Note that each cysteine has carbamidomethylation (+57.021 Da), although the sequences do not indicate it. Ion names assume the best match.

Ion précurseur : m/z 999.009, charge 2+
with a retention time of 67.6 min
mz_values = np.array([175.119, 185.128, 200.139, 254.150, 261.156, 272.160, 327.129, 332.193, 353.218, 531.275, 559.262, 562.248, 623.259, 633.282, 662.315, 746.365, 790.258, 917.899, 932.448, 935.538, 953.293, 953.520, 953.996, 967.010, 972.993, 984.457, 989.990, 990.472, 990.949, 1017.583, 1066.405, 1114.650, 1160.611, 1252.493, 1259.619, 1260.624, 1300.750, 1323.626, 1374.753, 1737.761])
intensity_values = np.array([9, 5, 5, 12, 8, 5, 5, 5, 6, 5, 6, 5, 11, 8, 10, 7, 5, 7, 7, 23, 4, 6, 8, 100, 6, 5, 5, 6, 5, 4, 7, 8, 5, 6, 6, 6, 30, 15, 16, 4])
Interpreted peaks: 175.119 y_1+, 1017.583 y_9+, 1114.650 y_10+, 1374.753 y_12+, 623.259 b_5+, 559.262 b_5-CH4SO+, 967.010 parent-CH4SO++, 989.990 parent-H2O++
First choice: M(ox)FGRDPYPPPPPPPFLR
Estimated confidence: 90%
Competing matches: nothing close
Share of listed intensity explained: 39% | Bonds covered: 4 of 16 | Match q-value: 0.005 | Neutral mass: 1996.003 Da
Looks chimeric with: YPGGDCTSDIWLADDAKN/2 at m/z 999.43, with 261.156 y_2+, 332.193 y_3+, 562.248 y_5+, 633.282 y_6+, 746.365 y_7+, 932.448 y_8+, 1066.405 b_10+, 1252.493 b_11+

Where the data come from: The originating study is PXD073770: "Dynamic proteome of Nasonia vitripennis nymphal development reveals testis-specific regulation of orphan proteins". The material is from Nasonia vitripennis. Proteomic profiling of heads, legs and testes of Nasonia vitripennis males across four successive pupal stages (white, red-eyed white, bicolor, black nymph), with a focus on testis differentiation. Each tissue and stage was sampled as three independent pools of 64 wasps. Cleavage enzyme: trypsin. The spectra were recorded on Q Exactive HF.